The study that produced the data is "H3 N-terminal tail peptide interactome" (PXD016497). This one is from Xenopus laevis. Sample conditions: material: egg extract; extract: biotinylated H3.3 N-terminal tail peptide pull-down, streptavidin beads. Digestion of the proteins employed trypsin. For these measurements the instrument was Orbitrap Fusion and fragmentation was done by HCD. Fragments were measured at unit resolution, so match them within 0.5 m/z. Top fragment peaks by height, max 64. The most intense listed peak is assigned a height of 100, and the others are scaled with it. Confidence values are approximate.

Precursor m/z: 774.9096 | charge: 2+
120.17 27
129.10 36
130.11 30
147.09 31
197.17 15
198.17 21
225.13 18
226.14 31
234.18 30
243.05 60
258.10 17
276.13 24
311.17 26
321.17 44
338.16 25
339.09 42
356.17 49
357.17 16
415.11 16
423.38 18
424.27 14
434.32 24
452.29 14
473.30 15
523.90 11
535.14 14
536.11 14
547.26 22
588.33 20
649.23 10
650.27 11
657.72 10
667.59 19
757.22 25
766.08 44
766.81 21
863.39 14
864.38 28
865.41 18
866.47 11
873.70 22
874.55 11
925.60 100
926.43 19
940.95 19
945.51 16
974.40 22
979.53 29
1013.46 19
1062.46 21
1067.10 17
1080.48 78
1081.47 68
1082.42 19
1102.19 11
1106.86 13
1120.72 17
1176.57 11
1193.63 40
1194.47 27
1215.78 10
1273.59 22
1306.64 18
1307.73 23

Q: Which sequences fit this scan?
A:
  QNLLTDSETLLSSK | 99%

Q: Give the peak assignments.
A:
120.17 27 none
129.10 36 y1-H2O
130.11 30 none
147.09 31 y1
197.17 15 none
198.17 21 none
225.13 18 b2-H2O
226.14 31 b2-NH3
234.18 30 y2
243.05 60 b2
258.10 17 none
276.13 24 none
311.17 26 none
321.17 44 y3
338.16 25 b3-H2O
339.09 42 b3-NH3
356.17 49 b3
357.17 16 b3 isotope
415.11 16 none
423.38 18 none
424.27 14 none
434.32 24 y4
452.29 14 b4-NH3
473.30 15 none
523.90 11 none
535.14 14 none
536.11 14 none
547.26 22 y5
588.33 20 none
649.23 10 none
650.27 11 none
657.72 10 none
667.59 19 none
757.22 25 none
766.08 44 precursor-H2O++
766.81 21 none
863.39 14 none
864.38 28 y8
865.41 18 y8 isotope
866.47 11 none
873.70 22 none
874.55 11 none
925.60 100 none
926.43 19 none
940.95 19 none
945.51 16 none
974.40 22 none
979.53 29 y9
1013.46 19 none
1062.46 21 none
1067.10 17 none
1080.48 78 y10
1081.47 68 none
1082.42 19 none
1102.19 11 none
1106.86 13 none
1120.72 17 none
1176.57 11 y11-NH3
1193.63 40 y11
1194.47 27 y11 isotope
1215.78 10 none
1273.59 22 none
1306.64 18 y12
1307.73 23 none

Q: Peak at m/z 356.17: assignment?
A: mz=356.17; ion=b3; description=the first 3 residues (QNL), charge 1+